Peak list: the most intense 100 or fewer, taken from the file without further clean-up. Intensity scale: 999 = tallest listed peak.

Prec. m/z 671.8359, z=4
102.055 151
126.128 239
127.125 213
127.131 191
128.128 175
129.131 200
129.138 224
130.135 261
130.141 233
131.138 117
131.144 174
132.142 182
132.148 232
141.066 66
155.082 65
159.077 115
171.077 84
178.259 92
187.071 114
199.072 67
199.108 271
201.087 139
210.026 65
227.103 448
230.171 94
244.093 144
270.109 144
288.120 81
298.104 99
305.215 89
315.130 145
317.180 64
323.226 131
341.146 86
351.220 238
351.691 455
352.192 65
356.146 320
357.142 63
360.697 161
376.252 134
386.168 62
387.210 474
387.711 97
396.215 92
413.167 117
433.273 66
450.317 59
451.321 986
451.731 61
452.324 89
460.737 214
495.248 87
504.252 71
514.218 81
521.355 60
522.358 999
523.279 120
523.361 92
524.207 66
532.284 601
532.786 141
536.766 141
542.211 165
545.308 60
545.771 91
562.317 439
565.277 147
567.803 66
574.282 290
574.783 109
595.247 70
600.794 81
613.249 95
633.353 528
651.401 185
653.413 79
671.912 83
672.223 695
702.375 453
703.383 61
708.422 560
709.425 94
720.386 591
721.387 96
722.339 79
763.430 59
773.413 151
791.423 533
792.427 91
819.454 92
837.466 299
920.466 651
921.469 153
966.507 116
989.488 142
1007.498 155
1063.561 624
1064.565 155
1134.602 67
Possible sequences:
1) [TMTpro]-AGEASAESTGAADGAAPEEGEAK[TMTpro], 0.99
Molecular formula: C98[13C]14H180N26[15N]4O45; Monoisotopic mass: 2683.3070 Da; Precursor error: +2.8 ppm; Bond coverage: 16 of 22; Taxon: Mus musculus; Precursor neutral mass: 2683.314 Da; Order not fixed by the main ion series: T9-A15
Identified fragments: 522.358 = y2 | 451.321 = y1 | 920.466 = b7 | 1063.561 = y7 | 532.284 = y7^2+ | 720.386 = b5 | 708.422 = y4 | 791.423 = b6 | 633.353 = b4 | 702.375 = b5-H2O | 227.103 = internal PE | 562.317 = b3 | 356.146 = internal PEE | 837.466 = y5 | 199.108 = internal PE-CO | 130.135 = reporter | 126.128 = reporter | 130.141 = reporter | 132.148 = reporter | 129.138 = reporter | 127.125 = reporter | 129.131 = reporter | 127.131 = reporter | 651.401 = y3 | 132.142 = reporter | 128.128 = reporter | 131.144 = reporter | 542.211 = internal PEEGE | 1064.565 = y7 M+1 | 1007.498 = b8 | 921.469 = b7 M+1 | 773.413 = b6-H2O | 102.055 = E immonium | 315.130 = internal GAAD | 244.093 = internal ADG | 270.109 = internal EAS-H2O | 989.488 = b8-H2O | 532.786 = y7^2+ M+1 | 201.087 = internal EA | 376.252 = b1 | 523.279 = y7-H2O^2+ | 413.167 = internal PEEG | 131.138 = reporter | 966.507 = y6 | 159.077 = internal AS | 187.071 = internal GE | 721.387 = b5 M+1 | 613.249 = internal PEEGEA | 709.425 = y4 M+1 | 819.454 = y5-H2O | 523.361 = y2 M+1 | 792.427 = b6 M+1 | 452.324 = y1 M+1 | 305.215 = cleaved tag | 288.120 = internal EAS | 1134.602 = y8 | 141.066 = internal AS-H2O | 433.273 = b2 | 567.803 = y8^2+ | 703.383 = b5-H2O M+1 | 763.430 = a6

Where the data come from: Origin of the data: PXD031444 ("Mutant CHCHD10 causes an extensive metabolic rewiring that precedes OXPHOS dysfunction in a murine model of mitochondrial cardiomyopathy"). Source organism: Mus musculus. Heart tissue was minced, homogenized and lysed in 9 M urea, 50 mM Tris pH 8 with phosphatase and protease inhibitors. LC-MS/MS was run on an Orbitrap Fusion Lumos. The sample: material: heart. The proteins had been digested by trypsin. Tandem mass spectra were obtained on Orbitrap Fusion Lumos by means of HCD fragmentation.